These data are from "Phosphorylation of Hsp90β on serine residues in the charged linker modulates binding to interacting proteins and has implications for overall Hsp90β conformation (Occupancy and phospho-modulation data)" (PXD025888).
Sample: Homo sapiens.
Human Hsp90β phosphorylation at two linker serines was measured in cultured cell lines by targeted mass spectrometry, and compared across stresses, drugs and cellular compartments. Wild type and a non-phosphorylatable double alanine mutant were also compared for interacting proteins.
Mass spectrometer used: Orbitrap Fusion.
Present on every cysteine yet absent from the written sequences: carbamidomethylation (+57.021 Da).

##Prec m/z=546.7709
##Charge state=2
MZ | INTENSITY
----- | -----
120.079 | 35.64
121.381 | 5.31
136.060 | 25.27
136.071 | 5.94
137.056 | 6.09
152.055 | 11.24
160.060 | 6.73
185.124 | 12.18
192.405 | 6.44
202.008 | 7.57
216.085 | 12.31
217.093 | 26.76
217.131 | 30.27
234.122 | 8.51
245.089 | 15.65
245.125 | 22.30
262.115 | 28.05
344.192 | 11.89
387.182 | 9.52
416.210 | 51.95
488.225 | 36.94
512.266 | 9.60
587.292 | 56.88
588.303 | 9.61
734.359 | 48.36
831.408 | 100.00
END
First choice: FNPFVTSDR[+10.0083] (99%)
Mods: a heavy SILAC label on R9
Calculated monoisotopic mass: 1091.5275 Da
Precursor mass error: -0.3 ppm
Backbone bonds with an ion: 6 of 8
Measured neutral mass: 1091.527 Da
Order not shown by the fragments: F1-N2, S7-D8
Fragment ions: 120.079 [F immonium] | 185.124 [y1] | 217.131 [int PF-CO] | 234.122 [a2] | 245.089 [b2-NH3] | 245.125 [int PF] | 262.115 [b2] | 344.192 [int PFV] | 387.182 [y3] | 416.210 [y7^2] | 488.225 [y4] | 587.292 [y5] | 588.303 [y5 iso1] | 734.359 [y6] | 831.408 [y7]